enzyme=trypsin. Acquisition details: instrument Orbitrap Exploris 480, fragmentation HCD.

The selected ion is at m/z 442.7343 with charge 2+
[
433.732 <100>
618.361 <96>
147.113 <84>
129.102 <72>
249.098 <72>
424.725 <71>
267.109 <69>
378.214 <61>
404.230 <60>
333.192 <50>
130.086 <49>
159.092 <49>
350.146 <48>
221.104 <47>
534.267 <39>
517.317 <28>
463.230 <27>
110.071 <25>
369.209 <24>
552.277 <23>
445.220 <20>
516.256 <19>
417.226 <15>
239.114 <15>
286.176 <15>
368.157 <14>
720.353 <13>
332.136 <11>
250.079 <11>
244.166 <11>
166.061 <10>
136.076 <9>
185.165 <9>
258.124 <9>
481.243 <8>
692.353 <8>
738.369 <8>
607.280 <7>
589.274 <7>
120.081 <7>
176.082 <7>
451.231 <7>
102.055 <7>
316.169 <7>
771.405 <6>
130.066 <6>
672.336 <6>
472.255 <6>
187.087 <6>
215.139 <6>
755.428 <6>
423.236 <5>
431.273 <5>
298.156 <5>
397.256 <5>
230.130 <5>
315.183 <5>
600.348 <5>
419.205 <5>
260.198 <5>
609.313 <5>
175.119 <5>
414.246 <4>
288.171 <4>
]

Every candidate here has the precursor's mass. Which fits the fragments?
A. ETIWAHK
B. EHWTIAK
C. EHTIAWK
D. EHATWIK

Option: C; peptide: EHTIAWK. The number of matched b and y ions is 4 for A, 6 for B, 11 for C and 7 for D.

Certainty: 99%
Peak annotations: a1 at 102.055 | immonium H at 110.071 | y1-H2O at 129.102 | y1-NH3 at 130.086 | y1 at 147.113 | immonium W at 159.092 | internal TI at 215.139 | internal AW-CO at 230.130 | a2 at 239.114 | b2-H2O at 249.098 | internal AW at 258.124 | b2 at 267.109 | internal TIA at 286.176 | y2-H2O at 315.183 | y2-NH3 at 316.169 | y2 at 333.192 | b3-H2O at 350.146 | b3 at 368.157 | y6-H2O++ at 369.209 | y6++ at 378.214 | y3 at 404.230 | internal HTIA at 423.236 | precursor-H2O++ at 433.732 | b4-H2O at 463.230 | internal TIAW at 472.255 | b4 at 481.243 | y4 at 517.317 | b5-H2O at 534.267 | b5 at 552.277 | y5-H2O at 600.348 | y5 at 618.361 | b6-H2O at 720.353 | y6 at 755.428